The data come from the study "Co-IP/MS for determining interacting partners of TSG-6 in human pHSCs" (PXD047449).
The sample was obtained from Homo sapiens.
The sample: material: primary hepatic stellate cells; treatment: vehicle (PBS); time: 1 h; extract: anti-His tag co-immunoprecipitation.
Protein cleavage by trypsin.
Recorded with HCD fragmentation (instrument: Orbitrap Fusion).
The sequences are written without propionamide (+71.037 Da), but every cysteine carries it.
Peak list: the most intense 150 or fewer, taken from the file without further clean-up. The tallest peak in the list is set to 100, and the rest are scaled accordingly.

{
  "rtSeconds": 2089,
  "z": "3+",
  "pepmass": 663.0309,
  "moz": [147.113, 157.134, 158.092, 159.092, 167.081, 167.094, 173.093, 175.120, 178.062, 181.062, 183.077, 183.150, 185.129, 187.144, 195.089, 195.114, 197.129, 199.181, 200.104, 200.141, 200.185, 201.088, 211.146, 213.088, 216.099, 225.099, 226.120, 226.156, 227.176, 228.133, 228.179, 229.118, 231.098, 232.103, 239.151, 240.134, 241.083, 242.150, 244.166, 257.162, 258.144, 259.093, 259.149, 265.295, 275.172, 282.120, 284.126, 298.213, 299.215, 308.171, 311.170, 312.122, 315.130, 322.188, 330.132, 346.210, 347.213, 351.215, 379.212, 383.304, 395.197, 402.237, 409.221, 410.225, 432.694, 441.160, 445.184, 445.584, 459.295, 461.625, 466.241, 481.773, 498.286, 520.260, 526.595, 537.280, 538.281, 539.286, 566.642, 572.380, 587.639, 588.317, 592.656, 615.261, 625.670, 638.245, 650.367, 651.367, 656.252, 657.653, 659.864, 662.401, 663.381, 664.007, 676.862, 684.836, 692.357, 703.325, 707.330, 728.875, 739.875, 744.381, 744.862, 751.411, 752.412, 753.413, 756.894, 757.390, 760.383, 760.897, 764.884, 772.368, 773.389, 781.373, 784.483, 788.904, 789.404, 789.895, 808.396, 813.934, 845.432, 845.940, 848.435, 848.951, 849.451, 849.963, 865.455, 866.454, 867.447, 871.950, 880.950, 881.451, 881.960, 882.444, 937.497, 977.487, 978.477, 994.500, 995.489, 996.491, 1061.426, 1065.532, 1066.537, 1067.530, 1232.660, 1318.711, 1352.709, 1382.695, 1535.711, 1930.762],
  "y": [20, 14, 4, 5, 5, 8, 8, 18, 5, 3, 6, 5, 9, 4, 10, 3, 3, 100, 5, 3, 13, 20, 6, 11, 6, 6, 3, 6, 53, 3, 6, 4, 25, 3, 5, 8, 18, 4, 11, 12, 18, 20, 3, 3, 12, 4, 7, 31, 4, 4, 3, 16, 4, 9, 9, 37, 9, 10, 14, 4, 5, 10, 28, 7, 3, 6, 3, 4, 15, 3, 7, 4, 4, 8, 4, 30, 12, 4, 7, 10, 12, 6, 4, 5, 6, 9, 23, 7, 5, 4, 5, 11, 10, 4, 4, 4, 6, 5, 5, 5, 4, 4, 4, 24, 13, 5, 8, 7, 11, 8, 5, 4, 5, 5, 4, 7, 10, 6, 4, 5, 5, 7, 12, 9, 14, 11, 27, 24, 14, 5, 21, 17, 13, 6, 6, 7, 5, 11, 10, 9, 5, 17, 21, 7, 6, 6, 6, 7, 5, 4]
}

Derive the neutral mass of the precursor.
First m/z − 1.00728, then × 3: 1986.071 Da.

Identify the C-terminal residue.
Lysine (K)

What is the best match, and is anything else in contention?
#1 IIALGHSGFEM[+15.9949]DKLIAQK [confident]

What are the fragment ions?
147.113 y1, 199.181 a2, 200.185 a2 M+1, 227.176 b2, 228.179 b2 M+1, 242.150 ALG internal, 257.162 y2-H2O, 258.144 y2-NH3, 259.149 y2-NH3 M+1, 275.172 y2, 282.120 GHS internal, 298.213 b3, 299.215 b3 M+1, 308.171 LGH internal, 346.210 y3, 347.213 y3 M+1, 379.212 ALGH internal, 459.295 y4, 481.773 y8 2+, 537.280 y9-H2O 2+, 572.380 y5, 587.639 y16 3+, 756.894 y14-CH4SO 2+, 757.390 y14-CH4SO 2+ M+1, 760.383 y13 2+, 788.904 y14 2+, 789.404 y14 2+ M+1, 845.432 y15 2+, 845.940 y15 2+ M+1, 848.435 b16-NH3 2+, 848.951 y16-CH4SO 2+, 849.451 y16-CH4SO 2+ M+1, 871.950 y16-H2O 2+, 880.950 y16 2+, 881.451 y16 2+ M+1, 881.960 y16 2+ M+2, 937.497 y17 2+, 1318.711 y12-CH4SO, 1382.695 y12